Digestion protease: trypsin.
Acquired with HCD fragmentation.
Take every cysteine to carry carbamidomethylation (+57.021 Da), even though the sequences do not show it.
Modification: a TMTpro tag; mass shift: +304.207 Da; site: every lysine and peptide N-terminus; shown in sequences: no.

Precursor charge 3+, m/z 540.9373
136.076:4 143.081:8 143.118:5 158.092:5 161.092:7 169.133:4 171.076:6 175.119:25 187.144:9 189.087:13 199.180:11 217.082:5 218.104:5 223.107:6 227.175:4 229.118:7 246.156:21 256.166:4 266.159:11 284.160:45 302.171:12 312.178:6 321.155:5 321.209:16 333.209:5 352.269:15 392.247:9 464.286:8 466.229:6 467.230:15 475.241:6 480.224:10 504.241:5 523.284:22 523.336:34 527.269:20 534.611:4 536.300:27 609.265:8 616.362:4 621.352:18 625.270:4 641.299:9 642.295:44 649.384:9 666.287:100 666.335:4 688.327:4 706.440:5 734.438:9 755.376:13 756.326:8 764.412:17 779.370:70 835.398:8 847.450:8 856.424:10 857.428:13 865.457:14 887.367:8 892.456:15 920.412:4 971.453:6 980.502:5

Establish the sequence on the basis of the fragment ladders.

For the precursor at m/z 540.9373 in charge state 3+, the neutral mass is 1619.790 Da.

The y ions, taken from the C-terminus, build up from water plus a proton (19.018):
y1 175.119: +156.101 = R
y2 246.156: +71.037 = A
y4 504.241: +258.085 = perhaps E + E
y5 641.299: +137.058 = H
y6 756.326: +115.027 = D
y7 887.367: +131.041 = M
How far from the last y ion to MH+? 733.43 = a gap (residues unknown)

The b series is read from the N-terminus and starts from a proton (1.007):
b ion 621.352: +620.345 = a gap (could be C(+57.02) + R, after taking off the terminal +304.21, in either order)
b ion 734.438: +113.086 = L/I
b ion 980.502: +246.064 = a gap (could be D + M, in either order)

Reading, N- to C-terminus: [gap 620.345]LMDH[gap 258.085]AR (unresolved stretches are given as masses). Any L could be I.

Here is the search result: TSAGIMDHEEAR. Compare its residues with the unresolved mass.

(tmtpro)-TSAG accounts for the 620.345 gap (calc. 620.345).
EE accounts for the 258.085 gap (calc. 258.085).
Peptide mass: 1619.790 Da (calculated).

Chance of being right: 99%
Fragment assignments: 175.12 [y1], 246.16 [y2], 504.24 [y4], 641.30 [y5], 321.16 [y5++], 756.33 [y6], 887.37 [y7], 621.35 [b4], 734.44 [b5], 980.50 [b7], 688.33 [b10++], 158.09 [y1-NH3], 706.44 [a5]